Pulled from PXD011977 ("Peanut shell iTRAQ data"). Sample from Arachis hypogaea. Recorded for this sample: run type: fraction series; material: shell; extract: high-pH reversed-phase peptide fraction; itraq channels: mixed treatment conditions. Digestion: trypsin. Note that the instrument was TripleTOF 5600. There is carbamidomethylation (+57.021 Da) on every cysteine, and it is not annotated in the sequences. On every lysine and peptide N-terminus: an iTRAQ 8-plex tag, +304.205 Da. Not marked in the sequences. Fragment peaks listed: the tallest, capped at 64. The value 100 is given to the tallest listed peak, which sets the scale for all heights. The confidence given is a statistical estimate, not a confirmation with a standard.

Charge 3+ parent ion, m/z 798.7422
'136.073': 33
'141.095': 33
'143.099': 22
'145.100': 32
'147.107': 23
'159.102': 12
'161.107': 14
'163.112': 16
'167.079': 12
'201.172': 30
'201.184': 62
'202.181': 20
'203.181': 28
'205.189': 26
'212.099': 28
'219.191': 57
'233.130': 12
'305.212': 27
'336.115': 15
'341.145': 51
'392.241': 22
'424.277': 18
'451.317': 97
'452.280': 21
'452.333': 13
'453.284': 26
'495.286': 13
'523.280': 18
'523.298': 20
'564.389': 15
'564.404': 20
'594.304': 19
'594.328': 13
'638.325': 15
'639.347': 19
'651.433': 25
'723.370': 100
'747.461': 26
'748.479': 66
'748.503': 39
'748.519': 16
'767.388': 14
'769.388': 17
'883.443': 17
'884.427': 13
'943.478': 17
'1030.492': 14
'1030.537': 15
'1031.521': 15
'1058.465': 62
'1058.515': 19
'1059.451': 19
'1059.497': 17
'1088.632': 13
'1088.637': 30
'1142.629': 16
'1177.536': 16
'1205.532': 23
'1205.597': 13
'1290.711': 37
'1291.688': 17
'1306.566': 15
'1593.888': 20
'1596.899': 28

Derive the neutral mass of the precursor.
2393.205 Da, the result of (m/z minus 1.00728) times 3.

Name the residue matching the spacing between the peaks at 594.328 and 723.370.
Observed 129.042, residue mass 129.043, matched to glutamate (E).

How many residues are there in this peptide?
16 residues long.

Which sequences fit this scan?
SMAEYGDFTPNEPSIK
Certainty: firm, 99%
Next best: n/a

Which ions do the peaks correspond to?
451.32 y1, 564.40 y2, 651.43 y3, 748.48 y4, 1088.63 y7, 392.24 b1, 523.28 b2, 594.33 b3, 723.37 b4, 1058.47 b7, 1205.53 b8, 495.29 a2, 336.12 internal-YGD, 341.15 internal-PNE, 136.07 immonium Y, 305.21 intact tag

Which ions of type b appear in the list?
b1, b2, b3, b4, b7 and b8.

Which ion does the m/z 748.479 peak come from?
The ion observed at m/z 748.479 is y4. It represents the last 4 residues (PSIK), charge 1+.

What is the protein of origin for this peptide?
Spermidine hydroxycinnamoyl transferase (Ahy_B05g074902, A0A444Z027), residues 110 to 125; number of other genes with the same peptide: 2.